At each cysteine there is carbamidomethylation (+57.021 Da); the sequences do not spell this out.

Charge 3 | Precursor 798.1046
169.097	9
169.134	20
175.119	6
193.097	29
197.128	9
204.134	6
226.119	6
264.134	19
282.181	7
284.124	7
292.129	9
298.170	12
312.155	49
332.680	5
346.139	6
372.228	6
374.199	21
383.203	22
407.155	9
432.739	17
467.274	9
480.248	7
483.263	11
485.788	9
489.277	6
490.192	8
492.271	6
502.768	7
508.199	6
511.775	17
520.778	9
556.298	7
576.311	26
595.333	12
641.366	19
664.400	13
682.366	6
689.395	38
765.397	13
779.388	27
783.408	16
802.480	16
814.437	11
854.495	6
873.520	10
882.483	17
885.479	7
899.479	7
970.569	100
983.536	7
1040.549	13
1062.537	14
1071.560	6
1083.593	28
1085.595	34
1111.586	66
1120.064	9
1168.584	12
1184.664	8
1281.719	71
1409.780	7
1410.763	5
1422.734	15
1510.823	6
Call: RAPAAQSTVTGAPVDPAIISSQVR 99%
Modified residues: none
Chemical formula: C102H174N32O34
Theoretical neutral mass: 2391.2870 Da
Bond coverage: 17 of 23
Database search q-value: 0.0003
Neutral mass: 2391.292 Da
Peak labels: {"int AP": 169.097, "int PV-CO": 169.134, "y1": 175.119, "int PV": 197.128, "int GAP": 226.119, "int PAI": 282.181, "int DPA": 284.124, "b6++": 298.170, "int PVD": 312.155, "b7-H2O++": 332.680, "b8-H2O++": 383.203, "b9-H2O++": 432.739, "b5": 467.274, "int PVDPA": 480.248, "b10-H2O++": 483.263, "y9++": 485.788, "y4": 489.277, "b10++": 492.271, "b11-H2O++": 511.775, "b11++": 520.778, "b12++": 556.298, "y5": 576.311, "b6": 595.333, "y12++": 641.366, "b7": 682.366, "y6": 689.395, "b8-H2O": 765.397, "b8": 783.408, "y7": 802.480, "y8": 873.520, "b9": 882.483, "y9": 970.569, "b10": 983.536, "b11": 1040.549, "a12": 1083.593, "y10": 1085.595, "b12": 1111.586, "y11": 1184.664, "y12": 1281.719, "y14": 1409.780, "b15": 1422.734, "y15": 1510.823}

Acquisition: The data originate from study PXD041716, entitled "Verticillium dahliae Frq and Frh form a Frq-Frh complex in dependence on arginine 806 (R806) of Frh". Derived from Verticillium dahliae JR2. Sample details: strain: JR2; material: mycelium; medium: simulated xylem medium (liquid); time: 2 days. Cleaved with trypsin. How were the spectra acquired? On Q Exactive HF, using HCD.